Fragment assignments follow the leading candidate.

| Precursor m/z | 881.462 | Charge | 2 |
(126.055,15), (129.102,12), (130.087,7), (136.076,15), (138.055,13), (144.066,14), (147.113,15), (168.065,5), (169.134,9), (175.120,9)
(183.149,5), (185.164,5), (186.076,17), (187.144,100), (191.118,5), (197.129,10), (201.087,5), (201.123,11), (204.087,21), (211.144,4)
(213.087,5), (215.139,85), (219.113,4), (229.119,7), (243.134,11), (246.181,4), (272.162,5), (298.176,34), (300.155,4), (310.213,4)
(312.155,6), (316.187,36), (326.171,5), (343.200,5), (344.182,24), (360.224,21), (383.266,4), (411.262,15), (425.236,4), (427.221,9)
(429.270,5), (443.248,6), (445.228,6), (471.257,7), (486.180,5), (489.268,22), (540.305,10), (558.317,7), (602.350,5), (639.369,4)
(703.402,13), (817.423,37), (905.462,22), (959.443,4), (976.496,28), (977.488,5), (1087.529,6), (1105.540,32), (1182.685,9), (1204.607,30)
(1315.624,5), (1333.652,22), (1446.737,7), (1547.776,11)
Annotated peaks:
y1 +K 147.11
y2 +V 246.18
y3 +N 360.22
y4 +E 489.27
y5 +I 602.35
y6 +T 703.40
y8 +SD 905.46
y9 +A 976.50
y10 +E 1105.54
y11 +V 1204.61
y12 +E 1333.65
y13 +L 1446.74
y14 +T 1547.78
b2 +TI 215.14
b3 +T 316.19
b4 +L 429.27
b5 +E 558.32
y1-H2O 129.10
y1-NH3 130.09
y3-NH3 343.20
y4-H2O 471.26
y10-H2O 1087.53
b2-H2O 197.13
b3-H2O 298.18
b4-H2O 411.26
b5-H2O 540.31
b6-H2O 639.37
a2 187.14
int. EA 201.09
int. EV-CO 201.12
int. EV 229.12
int. LE 243.13
int. VEA 300.16
int. TLE-H2O 326.17
int. TLE 344.18
int. TLEV 443.25
Proposed sequence: TITLEVEASDTIENVK
Confidence in the match: 0.99
Modified residues: none
Molecular formula: C75H128N18O30
Calculated monoisotopic mass: 1760.9044 Da
Intensity explained: 72%
Backbone bonds with an ion: 13 of 15
Order taken from the database: T1-I2, S9-D10

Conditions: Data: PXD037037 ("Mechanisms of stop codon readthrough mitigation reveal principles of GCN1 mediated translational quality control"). Organisms in this study: Caenorhabditis elegans and Homo sapiens. Protease for the digest: trypsin. Fragmentation by HCD; spectra measured on Q Exactive HF.